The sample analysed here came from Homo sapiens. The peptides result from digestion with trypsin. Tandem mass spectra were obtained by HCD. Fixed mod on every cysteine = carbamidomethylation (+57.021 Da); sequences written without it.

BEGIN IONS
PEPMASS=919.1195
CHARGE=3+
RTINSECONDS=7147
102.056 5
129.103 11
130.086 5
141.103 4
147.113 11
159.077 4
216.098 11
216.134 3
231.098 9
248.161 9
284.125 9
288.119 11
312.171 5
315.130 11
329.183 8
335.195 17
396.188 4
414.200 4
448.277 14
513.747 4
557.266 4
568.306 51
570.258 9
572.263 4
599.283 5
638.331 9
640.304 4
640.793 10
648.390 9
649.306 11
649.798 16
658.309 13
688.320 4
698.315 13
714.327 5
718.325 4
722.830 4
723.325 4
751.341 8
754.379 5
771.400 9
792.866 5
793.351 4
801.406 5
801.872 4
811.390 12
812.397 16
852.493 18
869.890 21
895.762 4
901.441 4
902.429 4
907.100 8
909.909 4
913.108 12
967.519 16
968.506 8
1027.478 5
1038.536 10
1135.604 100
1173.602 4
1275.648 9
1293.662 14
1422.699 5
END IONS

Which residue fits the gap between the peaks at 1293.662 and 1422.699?
A difference of 129.037 is observed; it matches glutamate (E), residue mass 129.043.

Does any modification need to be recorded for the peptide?
No modification to report.

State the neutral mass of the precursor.
2754.337 Da, found by subtracting 1.00728 from the m/z and multiplying the difference by 3.

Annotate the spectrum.
147.113 -> y1 +K, 248.161 -> y2 +T, 335.195 -> y3 +S, 448.277 -> y4 +L, 648.390 -> y6 +TV, 852.493 -> y8 +GF, 967.519 -> y9 +D, 1038.536 -> y10 +A, 1135.604 -> y11 +P, 568.306 -> y11^2, 1293.662 -> y13 +GT, 1422.699 -> y14 +E, 315.130 -> b3 +QGE, 414.200 -> b4 +V, 771.400 -> b8, 129.103 -> y1-18, 130.086 -> y1-17, 1275.648 -> y13-18, 638.331 -> y13-18^2, 396.188 -> b4-18, 754.379 -> b8-17, 1027.478 -> b11-17, 513.747 -> b11-18^2, 557.266 -> b12-18^2, 658.309 -> b14-18^2, 722.830 -> b15-18^2, 723.325 -> b15-17^2, 751.341 -> b16-18^2, 801.872 -> b17-18^2, 913.108 -> prec-18^3, 159.077 -> internal AS, 216.134 -> internal SK, 231.098 -> internal TE, 284.125 -> internal PAD, 288.119 -> internal TEG, 102.056 -> E immonium

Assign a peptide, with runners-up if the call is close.
QGEVSKAASADSTTEGTPADGFTVLSTK
Chance of being right: 99%
Next best: none